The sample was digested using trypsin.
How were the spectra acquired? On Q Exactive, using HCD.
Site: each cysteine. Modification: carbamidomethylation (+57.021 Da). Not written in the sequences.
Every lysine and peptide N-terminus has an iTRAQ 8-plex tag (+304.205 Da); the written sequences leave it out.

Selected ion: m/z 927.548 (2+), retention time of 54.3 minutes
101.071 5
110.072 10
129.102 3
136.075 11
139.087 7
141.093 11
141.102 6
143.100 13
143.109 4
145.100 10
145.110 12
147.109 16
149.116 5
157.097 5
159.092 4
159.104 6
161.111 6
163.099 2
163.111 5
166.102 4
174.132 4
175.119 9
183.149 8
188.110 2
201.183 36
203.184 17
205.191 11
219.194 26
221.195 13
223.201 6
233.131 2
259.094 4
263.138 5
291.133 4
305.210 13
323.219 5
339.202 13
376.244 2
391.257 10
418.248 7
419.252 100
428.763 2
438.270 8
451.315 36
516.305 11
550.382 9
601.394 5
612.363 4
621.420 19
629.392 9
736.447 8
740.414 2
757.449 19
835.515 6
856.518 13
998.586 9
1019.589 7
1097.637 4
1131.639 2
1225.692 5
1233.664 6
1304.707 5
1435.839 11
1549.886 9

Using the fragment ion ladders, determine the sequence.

The uncharged mass of the precursor at m/z 927.548 (2+) is 1853.081 Da.

y-ion ladder, read starting at the C-terminus, from H2O plus a proton (19.018):
y1 451.315: +432.297 = K(+304.21)
y2 550.382: +99.067 = V
y3 621.420: +71.038 = A
y4 736.447: +115.027 = D
y5 835.515: +99.068 = V
y6 998.586: +163.071 = Y
y7 1097.637: +99.051 = V
y8 1225.692: +128.055 = Q
y10 1435.839: +210.147 = a gap that could be L/I + P
From: last y ion; to: whole peptide (MH+); difference: 418.25 = N with the terminal +304.21

From a start of one proton (1.007), the b ions read from the N-terminal end:
b1 419.252: +418.245 = N with the terminal +304.21
b2 516.305: +97.053 = P
b3 629.392: +113.087 = L/I
b4 757.449: +128.057 = Q
b5 856.518: +99.069 = V
b6 1019.589: +163.071 = Y
b(n) 1233.664: +214.075 = a stretch of undetermined residues
b(n) 1304.707: +71.043 = A
From the final b ion to the full peptide (MH+, water subtracted): 531.37 = a gap that could be K(+304.21) + V

The spectrum is assigned to NPIQVYVDAVK, calculated mass 1853.087 Da. The steps do not tell L from I, so the letters chosen there are not shown by the ladders.

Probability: 0.99
Labelled peaks:
imm(Q): 101.071
imm(Y): 136.075
VY internal: 263.138
whole tag: 305.210
PIQ internal: 339.202
a1: 391.257
b1: 419.252
PIQV internal: 438.270
y1: 451.315
b2: 516.305
y2: 550.382
a3: 601.394
b3-NH3: 612.363
y3: 621.420
b3: 629.392
y4: 736.447
b4-NH3: 740.414
b4: 757.449
y5: 835.515
b5: 856.518
y6: 998.586
b6: 1019.589
y7: 1097.637
y8: 1225.692
b8: 1233.664
b9: 1304.707
y10: 1435.839